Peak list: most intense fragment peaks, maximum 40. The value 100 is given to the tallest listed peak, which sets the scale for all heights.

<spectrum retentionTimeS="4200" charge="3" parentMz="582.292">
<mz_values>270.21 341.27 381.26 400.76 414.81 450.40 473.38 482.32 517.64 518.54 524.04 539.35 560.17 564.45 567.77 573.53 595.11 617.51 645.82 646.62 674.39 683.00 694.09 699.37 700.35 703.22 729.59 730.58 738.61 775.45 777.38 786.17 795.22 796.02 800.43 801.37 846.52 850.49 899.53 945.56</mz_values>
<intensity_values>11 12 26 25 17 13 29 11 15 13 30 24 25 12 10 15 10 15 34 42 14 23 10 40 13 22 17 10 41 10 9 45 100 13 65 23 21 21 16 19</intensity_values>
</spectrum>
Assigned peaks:
- b3, 270.21
- b4, 341.27
- y3, 381.26
- y7^2, 400.76
- b9-H2O^2, 414.81
- y8^2, 450.40
- b10^2, 473.38
- y4, 482.32
- b11^2, 524.04
- y5, 539.35
- b7, 674.39
- b14^2, 683.00
- y6, 699.37
- y6 M+1, 700.35
- y13^2, 703.22
- y14-H2O^2, 729.59
- y14^2, 738.61
- b8, 775.45
- y15^2, 795.22
- y7, 800.43
- y7 M+1, 801.37
- b9, 846.52
- y8, 899.53
- b10, 945.56
Peptide matches:
1. GVLAN[Deamidated]AFTAVTC[Carbamidomethyl]GTSFK (90%)
Share of listed intensity explained: 67%; Species: Cutibacterium granulosum; Neutral mass: 1743.854 Da

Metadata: Sample organism: Cutibacterium granulosum DSM 20700. Digested with trypsin. The instrument was Orbitrap Fusion Lumos, and the fragmentation method was CID. The fragment scans are low resolution (about ±0.5 m/z).